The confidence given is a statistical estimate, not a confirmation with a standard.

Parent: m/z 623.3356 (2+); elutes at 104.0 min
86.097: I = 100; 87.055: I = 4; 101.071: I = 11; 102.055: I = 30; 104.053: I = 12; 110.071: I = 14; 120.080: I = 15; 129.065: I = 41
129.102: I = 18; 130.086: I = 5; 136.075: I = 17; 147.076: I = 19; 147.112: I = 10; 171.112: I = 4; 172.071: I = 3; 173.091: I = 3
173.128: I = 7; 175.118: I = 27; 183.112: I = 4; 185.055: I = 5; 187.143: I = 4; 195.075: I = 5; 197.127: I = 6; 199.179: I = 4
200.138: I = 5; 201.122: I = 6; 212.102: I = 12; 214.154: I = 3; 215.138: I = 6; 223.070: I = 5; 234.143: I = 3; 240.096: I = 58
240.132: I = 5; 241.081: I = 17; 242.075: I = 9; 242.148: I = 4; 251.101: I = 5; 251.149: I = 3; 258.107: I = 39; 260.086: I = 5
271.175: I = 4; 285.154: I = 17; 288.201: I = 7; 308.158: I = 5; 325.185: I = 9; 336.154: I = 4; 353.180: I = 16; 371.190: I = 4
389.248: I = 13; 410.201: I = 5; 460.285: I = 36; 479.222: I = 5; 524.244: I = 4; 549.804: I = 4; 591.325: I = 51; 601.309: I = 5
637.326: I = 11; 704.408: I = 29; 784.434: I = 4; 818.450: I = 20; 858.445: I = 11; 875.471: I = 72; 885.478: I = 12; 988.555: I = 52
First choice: EQLGNLMATLR
Confidence: firm
Chemical formula: C52H92N16O17S; Calculated monoisotopic mass: 1244.6547 Da; Precursor mass error: +1.6 ppm; Backbone bonds with an ion: 9 of 10; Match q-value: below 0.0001
Peaks accounted for:
86.097 → imm. L/I
87.055 → imm. N
101.071 → imm. Q
102.055 → a1
104.053 → imm. M
171.112 → internal LG
172.071 → internal GN
173.091 → internal AT
175.118 → y1
187.143 → internal TL-CO
197.127 → internal TL-H2O
214.154 → internal QL-CO
215.138 → internal TL
240.096 → b2-H2O
241.081 → b2-NH3
242.148 → internal QL
258.107 → b2
271.175 → y2-NH3
285.154 → internal LGN
288.201 → y2
353.180 → b3-H2O
371.190 → b3
389.248 → y3
410.201 → b4-H2O
460.285 → y4
524.244 → b5-H2O
549.804 → y10-H2O++
591.325 → y5
637.326 → b6-H2O
704.408 → y6
818.450 → y7
858.445 → y8-NH3
875.471 → y8
988.555 → y9

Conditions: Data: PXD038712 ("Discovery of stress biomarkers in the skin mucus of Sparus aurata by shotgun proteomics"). organism=Sparus aurata. The sample: material: skin mucus; treatment: hypoxia. Proteins were proteolysed with trypsin. MS/MS acquired on Q Exactive.